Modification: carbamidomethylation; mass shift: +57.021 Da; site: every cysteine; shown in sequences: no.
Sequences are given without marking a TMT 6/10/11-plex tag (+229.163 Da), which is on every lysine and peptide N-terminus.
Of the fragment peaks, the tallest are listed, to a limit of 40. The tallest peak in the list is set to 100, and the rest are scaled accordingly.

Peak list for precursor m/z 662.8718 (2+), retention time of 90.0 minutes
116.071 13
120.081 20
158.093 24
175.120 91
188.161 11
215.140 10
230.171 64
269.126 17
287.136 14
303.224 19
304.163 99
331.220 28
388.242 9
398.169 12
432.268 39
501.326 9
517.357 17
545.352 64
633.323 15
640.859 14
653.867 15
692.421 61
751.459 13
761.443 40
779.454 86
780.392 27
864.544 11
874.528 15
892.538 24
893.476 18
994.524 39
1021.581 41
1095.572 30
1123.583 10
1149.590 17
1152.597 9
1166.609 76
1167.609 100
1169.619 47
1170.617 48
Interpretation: TTLFSLEER (99%)
Molecular formula: C56[13C]4H98N13[15N]O19; Theoretical neutral mass: 1323.7237 Da; Backbone bonds with an ion: 8 of 8; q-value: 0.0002; Protein match: Phosphopantetheine adenylyltransferase (coaD, B8FTK5); Location: 42-50; Order not shown by the fragments: none
Fragment annotation:
* 120.081 = immonium F
* 158.093 = y1-NH3+
* 175.120 = y1+
* 215.140 = int(TL)
* 230.171 = whole tag
* 287.136 = y2-NH3+
* 303.224 = a1+
* 304.163 = y2+
* 331.220 = b1+
* 432.268 = b2+
* 517.357 = a3+
* 545.352 = b3+
* 633.323 = y5+
* 653.867 = parent-H2O++
* 692.421 = b4+
* 751.459 = a5+
* 761.443 = b5-H2O+
* 779.454 = b5+
* 780.392 = y6+
* 864.544 = a6+
* 874.528 = b6-H2O+
* 892.538 = b6+
* 893.476 = y7+
* 994.524 = y8+
* 1021.581 = b7+

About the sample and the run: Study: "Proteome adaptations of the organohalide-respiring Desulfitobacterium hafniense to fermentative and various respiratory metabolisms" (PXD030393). The sample comes from Desulfitobacterium hafniense DCB-2. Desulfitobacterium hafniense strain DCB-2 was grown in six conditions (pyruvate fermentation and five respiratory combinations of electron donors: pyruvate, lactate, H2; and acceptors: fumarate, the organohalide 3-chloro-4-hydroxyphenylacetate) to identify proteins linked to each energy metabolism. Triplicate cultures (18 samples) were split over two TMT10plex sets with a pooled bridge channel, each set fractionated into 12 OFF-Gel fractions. Digested with trypsin. Instrument: Orbitrap Fusion Lumos (fragmentation by HCD).